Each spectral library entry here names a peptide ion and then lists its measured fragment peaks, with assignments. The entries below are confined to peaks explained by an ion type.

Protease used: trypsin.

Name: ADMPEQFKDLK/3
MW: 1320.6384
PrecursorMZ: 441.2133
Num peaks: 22
260.192 58 y2
355.157 34 internal PEQ
375.218 28 y3
380.713 10 y6-H2O++
445.247 10 y7-H2O++
485.311 41 y4-H2O
494.266 15 y8-NH3++
502.222 39 internal PEQF
503.313 14 y4
559.286 15 y9-H2O++
559.781 11 y9-NH3++
625.805 12 y10++
630.320 13 internal PEQFK
650.379 84 y5
745.345 100 internal PEQFKD
760.419 27 y6-H2O
761.409 29 y6-NH3
778.443 23 y6
889.465 29 y7-H2O
907.485 76 y7
1004.542 25 y8
1135.570 89 y9
Estimated probability: 99%

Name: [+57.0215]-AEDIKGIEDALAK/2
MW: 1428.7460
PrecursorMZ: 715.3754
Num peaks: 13
331.229 2 y3
373.129 5 b3
486.217 4 b4
550.273 2 b10++
586.825 2 y11++
614.307 2 b5
646.341 2 y6
651.348 2 y12++
671.333 2 b6
706.369 1 p-H2O++
816.450 3 y8
944.540 2 y9
1429.746 100 p
Estimated probability: 85%

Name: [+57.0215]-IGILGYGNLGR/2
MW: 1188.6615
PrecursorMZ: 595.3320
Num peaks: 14
313.219 2 a3
328.191 3 y3-NH3
341.214 31 b3
454.301 13 b4
459.261 2 y4
516.281 24 y5
586.829 2 p-NH3++
679.348 31 y6
736.371 100 y7
832.434 2 y8-NH3
849.452 80 y8
962.542 25 y9
1019.558 14 y10
1020.570 17 y10 iso1
Estimated probability: 85%